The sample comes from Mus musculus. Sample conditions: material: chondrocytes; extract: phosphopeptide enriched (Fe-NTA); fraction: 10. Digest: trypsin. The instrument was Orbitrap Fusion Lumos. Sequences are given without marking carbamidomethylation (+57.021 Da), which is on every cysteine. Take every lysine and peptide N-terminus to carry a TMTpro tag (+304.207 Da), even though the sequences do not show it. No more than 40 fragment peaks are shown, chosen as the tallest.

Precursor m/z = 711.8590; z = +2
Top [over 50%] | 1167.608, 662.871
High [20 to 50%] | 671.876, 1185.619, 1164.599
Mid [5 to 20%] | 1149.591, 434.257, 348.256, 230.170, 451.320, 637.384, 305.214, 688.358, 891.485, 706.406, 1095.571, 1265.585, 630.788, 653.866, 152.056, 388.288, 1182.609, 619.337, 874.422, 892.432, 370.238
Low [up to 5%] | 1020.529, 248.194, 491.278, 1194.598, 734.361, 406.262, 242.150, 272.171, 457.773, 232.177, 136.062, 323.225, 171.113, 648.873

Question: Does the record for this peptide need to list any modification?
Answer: Yes, this peptide has phosphorylation on S4.

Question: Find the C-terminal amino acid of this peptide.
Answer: It is lysine (K).

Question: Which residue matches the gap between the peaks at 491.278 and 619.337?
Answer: Gap 128.059: glutamine (Q), residue mass 128.059.

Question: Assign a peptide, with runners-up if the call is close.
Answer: EGQS(ph)GEK [confident]

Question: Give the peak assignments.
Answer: 451.320 (y1), 637.384 (y3), 434.257 (b1), 491.278 (b2), 619.337 (b3), 706.406 (y4-H3PO4), 891.485 (y6-H3PO4), 688.358 (b4-H3PO4), 874.422 (b6-H3PO4), 406.262 (a1), 662.871 (parent-H3PO4++), 305.214 (tag ion)